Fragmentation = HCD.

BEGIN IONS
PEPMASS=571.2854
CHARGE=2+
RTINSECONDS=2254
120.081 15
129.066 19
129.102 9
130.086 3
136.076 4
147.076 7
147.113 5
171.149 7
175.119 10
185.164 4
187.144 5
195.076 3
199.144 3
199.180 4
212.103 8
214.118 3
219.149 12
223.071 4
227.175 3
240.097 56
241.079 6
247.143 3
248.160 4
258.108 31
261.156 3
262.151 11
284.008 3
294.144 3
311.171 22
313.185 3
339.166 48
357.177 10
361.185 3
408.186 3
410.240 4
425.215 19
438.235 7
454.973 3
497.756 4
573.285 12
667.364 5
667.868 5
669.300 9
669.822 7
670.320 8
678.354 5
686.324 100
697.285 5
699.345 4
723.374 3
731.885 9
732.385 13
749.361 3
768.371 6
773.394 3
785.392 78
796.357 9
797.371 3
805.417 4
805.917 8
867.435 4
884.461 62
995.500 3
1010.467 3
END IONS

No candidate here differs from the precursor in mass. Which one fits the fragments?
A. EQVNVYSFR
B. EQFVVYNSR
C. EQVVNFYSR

C, peptide EQVVNFYSR.

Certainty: 99%
Peaks accounted for: F immonium = 120.081, Y immonium = 136.076, int(VV-CO) = 171.149, y1 = 175.119, int(VV) = 199.144, int(VN) = 214.118, b2-H2O = 240.097, b2-NH3 = 241.079, b2 = 258.108, y2 = 262.151, int(VVN) = 313.185, b3-H2O = 339.166, b3 = 357.177, int(VNF) = 361.185, y3-NH3 = 408.186, y3 = 425.215, b4-H2O = 438.235, y8-H2O^2 = 497.756, y5-NH3 = 669.300, y5 = 686.324, b6-H2O = 699.345, y6-NH3 = 768.371, y6 = 785.392, y7-NH3 = 867.435, y7 = 884.461, y8-NH3 = 995.500